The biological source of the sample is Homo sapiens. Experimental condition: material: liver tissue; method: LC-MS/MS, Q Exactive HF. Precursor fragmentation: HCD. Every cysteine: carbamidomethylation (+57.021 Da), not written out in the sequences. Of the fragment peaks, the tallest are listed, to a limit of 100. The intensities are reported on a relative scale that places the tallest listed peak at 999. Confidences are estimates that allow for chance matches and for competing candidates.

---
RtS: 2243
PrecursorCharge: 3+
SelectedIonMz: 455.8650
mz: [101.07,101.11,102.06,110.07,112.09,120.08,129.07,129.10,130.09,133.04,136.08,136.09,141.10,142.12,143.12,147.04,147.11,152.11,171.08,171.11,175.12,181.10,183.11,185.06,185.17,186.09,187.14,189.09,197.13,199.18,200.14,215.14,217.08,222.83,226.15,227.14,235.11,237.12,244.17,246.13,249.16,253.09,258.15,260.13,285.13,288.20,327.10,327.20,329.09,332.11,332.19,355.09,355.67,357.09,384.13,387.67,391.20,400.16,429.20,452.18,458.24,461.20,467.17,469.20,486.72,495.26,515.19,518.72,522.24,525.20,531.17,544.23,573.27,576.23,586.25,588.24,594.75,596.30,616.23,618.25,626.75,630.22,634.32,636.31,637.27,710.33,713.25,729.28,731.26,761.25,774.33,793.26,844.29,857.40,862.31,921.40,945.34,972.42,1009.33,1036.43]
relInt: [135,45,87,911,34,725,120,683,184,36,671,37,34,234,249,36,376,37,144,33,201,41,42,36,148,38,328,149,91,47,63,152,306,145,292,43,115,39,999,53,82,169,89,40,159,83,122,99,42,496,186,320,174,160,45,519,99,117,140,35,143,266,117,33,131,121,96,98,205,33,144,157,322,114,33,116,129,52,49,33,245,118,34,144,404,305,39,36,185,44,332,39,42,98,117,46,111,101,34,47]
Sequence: ITDDFHDMM[Oxidation]PK
Confidence: 95%
Next best: ITDDFHDM[Oxidation]MPK (5%)
The site of the modification is ambiguous.
Modifications: oxidation on M9
Monoisotopic mass: 1364.5741 Da
Error: -0.7 ppm
Matched intensity: 60%
Bonds covered: 10 of 10
Protein: Endoplasmin (HSP90B1, P14625)
Position in protein: 418-428
Taxon: Homo sapiens
Stretches of unproven order: none
Peak identities under the best match: K immonium (101.11); H immonium (110.07); F immonium (120.08); y1-18 (129.10); y1-17 (130.09); y1 (147.11); a2 (187.14); b2-18 (197.13); b2 (215.14); y2-18 (226.15); y2-17 (227.14); y2 (244.17); y3-64 (327.20); TDD internal (332.11); y6-64^2 (355.67); HDM internal (384.13); y6^2 (387.67); y3 (391.20); DFH internal (400.16); y7-64^2 (429.20); y4-64 (458.24); y7^2 (461.20); y8-64^2 (486.72); DDFH internal (515.19); y8^2 (518.72); y4 (522.24); y9-64^2 (544.23); y5-64 (573.27); y9^2 (576.23); y10-64^2 (594.75); y10-17^2 (618.25); y10^2 (626.75); y5 (637.27); y6-64 (710.33); y6 (774.33); y7-64 (857.40); y7 (921.40); y8-64 (972.42); y8 (1036.43)